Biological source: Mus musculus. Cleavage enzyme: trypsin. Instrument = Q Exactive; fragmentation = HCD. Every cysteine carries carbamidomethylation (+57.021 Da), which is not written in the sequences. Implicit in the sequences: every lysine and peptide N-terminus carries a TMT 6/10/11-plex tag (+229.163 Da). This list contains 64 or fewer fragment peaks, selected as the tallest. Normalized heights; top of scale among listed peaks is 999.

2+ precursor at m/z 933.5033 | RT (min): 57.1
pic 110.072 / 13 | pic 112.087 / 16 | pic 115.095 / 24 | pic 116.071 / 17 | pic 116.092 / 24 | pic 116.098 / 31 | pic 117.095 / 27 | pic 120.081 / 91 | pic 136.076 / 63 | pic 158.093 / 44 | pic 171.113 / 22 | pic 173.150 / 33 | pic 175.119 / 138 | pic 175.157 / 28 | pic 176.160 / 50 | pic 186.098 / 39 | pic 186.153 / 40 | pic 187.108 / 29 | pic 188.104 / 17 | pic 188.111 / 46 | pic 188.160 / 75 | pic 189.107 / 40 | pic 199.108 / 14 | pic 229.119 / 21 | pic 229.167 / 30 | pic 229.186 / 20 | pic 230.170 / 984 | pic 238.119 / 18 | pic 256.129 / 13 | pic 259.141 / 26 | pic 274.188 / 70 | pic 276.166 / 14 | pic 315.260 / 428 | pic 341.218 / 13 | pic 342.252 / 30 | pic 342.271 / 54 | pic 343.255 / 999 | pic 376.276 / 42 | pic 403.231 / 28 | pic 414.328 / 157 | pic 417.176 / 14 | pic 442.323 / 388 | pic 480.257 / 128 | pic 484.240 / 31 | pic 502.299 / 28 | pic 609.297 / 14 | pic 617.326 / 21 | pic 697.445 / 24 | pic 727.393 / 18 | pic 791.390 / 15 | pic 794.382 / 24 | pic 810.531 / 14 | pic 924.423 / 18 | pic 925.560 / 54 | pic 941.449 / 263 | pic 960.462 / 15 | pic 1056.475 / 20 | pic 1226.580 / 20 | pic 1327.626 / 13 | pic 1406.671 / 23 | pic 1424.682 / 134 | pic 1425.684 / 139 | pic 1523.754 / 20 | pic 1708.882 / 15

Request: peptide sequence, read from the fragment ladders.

Neutral precursor mass: 1864.992 Da, from m/z 933.5033 at charge 2+.

We read the y series from the C-terminus, starting from water plus a proton (19.018):
y1 175.119: +156.101 = R
y2 276.166: +101.047 = T
y4 480.257: +204.091 = a gap that may be F + G (this step gives no order)
y5 609.297: +129.040 = E
y7 794.382: +185.085 = a gap that may be A + N, or G + Q (this step gives no order)
y8 941.449: +147.067 = F
y9 1056.475: +115.026 = D
y11 1226.580: +170.105 = a gap that may be A + V, or G + L/I (this step gives no order)
y12 1327.626: +101.046 = T
y13 1424.682: +97.056 = P
y14 1523.754: +99.072 = V
Remainder from the last y ion to MH+: 342.25 = L/I with the terminal +229.16

b ions in order from the N-terminus, measured from a proton (1.007):
b1 343.255: +342.248 = L/I with the terminal +229.16
b2 442.323: +99.068 = V
b 697.445: +255.122 = a gap, not read here
b 810.531: +113.086 = L/I
b 925.560: +115.029 = D

Joining the ladders at b 697.445 and y 1226.580: 57.02 = G

Sequence with mass gaps: LVPTGLDF(185.085 Da)E(204.091 Da)TR. Leu and Ile weigh the same, so both are written L.

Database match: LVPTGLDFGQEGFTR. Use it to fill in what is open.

185.085 Da is GQ, whose residues add up to 185.080.
204.091 Da is GF, whose residues add up to 204.090.
Calculated mass 1864.989 Da; observed 1864.992 Da.

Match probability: 99%
Fragment matches: y1 175.119, y2 276.166, y4 480.257, y5 609.297, y7 794.382, y8 941.449, y9 1056.475, y11 1226.580, y12 1327.626, y13 1424.682, y14 1523.754, b1 343.255, b2 442.323, b5 697.445, b6 810.531, b7 925.560, y1-NH3 158.093, y2-NH3 259.141, y8-NH3 924.423, y13-H2O 1406.671, a1 315.260, a2 414.328, int. GL 171.113, int. PT 199.108, int. LD 229.119, int. PTG-H2O 238.119, int. PTG 256.129, int. PTGLD 484.240, imm(R-NH3) 112.087, imm(F) 120.081, whole tag 230.170, y13 M+1 1425.684